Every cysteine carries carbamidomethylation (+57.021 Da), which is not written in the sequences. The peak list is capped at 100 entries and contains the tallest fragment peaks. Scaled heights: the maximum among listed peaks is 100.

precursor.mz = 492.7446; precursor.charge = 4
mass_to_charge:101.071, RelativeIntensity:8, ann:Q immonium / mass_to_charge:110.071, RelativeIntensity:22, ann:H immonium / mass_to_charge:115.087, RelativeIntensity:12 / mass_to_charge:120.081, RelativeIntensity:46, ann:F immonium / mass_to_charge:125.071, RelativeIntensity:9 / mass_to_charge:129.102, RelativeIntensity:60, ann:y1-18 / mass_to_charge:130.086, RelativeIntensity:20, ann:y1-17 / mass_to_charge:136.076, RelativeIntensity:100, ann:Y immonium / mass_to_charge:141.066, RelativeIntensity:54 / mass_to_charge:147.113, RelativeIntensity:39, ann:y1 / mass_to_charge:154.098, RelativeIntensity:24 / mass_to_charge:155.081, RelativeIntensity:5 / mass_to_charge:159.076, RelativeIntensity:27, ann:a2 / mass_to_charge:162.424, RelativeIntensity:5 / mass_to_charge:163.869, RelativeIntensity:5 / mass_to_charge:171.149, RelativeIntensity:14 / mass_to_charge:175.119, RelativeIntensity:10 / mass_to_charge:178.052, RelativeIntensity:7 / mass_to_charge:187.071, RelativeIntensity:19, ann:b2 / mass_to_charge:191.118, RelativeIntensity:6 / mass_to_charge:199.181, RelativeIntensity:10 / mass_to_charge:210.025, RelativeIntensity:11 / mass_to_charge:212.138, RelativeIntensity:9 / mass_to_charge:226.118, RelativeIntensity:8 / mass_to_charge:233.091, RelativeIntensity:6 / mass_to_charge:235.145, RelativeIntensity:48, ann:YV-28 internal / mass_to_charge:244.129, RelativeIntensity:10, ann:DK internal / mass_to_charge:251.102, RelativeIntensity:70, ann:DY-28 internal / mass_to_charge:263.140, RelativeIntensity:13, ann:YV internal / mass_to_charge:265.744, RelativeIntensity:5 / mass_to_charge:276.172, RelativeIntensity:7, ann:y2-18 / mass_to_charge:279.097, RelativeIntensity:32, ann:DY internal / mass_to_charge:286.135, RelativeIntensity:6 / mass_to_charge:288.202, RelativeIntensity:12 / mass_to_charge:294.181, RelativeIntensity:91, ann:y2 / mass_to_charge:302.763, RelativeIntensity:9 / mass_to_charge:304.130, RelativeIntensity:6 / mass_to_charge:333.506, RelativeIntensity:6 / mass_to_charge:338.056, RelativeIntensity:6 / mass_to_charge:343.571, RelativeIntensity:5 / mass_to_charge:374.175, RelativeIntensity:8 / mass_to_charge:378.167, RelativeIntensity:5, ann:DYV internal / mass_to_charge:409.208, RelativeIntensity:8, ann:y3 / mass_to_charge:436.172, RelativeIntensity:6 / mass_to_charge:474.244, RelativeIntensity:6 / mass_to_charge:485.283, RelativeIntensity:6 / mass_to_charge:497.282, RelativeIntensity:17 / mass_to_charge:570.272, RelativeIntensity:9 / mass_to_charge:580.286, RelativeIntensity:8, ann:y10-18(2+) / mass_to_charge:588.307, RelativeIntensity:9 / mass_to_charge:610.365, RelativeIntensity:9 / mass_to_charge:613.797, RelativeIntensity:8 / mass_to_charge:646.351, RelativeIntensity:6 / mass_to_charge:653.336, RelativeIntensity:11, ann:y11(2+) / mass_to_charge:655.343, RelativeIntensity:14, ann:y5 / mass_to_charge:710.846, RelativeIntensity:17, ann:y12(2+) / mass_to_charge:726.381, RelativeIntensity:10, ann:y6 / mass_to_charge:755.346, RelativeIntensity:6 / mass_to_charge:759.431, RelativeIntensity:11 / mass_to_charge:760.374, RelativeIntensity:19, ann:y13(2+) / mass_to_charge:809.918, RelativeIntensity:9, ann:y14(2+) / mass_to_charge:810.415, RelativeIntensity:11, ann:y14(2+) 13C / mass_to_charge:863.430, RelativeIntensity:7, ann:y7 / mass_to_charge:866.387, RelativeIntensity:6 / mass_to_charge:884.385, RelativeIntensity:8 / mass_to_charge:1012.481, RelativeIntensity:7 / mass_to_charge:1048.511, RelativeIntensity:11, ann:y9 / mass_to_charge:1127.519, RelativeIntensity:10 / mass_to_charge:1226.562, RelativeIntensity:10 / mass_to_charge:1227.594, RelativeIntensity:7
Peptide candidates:
1) ADYVVDKEGQHAFVDFK 0.99
Calculated mass: 1966.9425 Da
Precursor mass error: +3.5 ppm
Backbone bonds with an ion: 12 of 16
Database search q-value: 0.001
Specificity: one end was not made by the enzyme
Order not fixed by the main ion series: A1-D2, K7-E8, G9-Q10, F13-V14

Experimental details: The enzyme used for digestion was trypsin.